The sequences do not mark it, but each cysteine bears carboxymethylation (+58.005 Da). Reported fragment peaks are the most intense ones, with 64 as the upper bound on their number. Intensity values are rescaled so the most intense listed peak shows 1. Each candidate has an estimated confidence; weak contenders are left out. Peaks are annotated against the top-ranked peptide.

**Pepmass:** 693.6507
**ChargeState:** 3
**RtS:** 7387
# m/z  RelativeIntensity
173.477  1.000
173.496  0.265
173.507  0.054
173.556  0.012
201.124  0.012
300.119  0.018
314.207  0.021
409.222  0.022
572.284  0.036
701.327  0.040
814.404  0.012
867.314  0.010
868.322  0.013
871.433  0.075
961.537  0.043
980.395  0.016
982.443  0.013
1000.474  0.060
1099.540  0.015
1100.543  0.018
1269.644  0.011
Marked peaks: 409.222 y3, 572.284 y4, 701.327 y5, 814.404 y6, 871.433 y7, 1000.474 y8, 1099.540 y9, 1269.644 y11, 867.314 b8, 980.395 b9, 300.119 b3-H2O, 1100.543 y9 13C
Assignment: STEYPCAGLVEGLEYSFR
Confidence: 0.99
Modifications: only the fixed ones
Chemical formula: C92H135N21O32S
Precursor mass error: -0.0 ppm
Backbone bonds with an ion: 9 of 17
Order not shown by the fragments: S1-A7, S16-R18

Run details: The specimen is from Sus scrofa. Experimental condition: material: vocal fold; treatment: decellularized. The peptides come from proteins digested with trypsin. Tandem mass spectra were obtained on Orbitrap Fusion.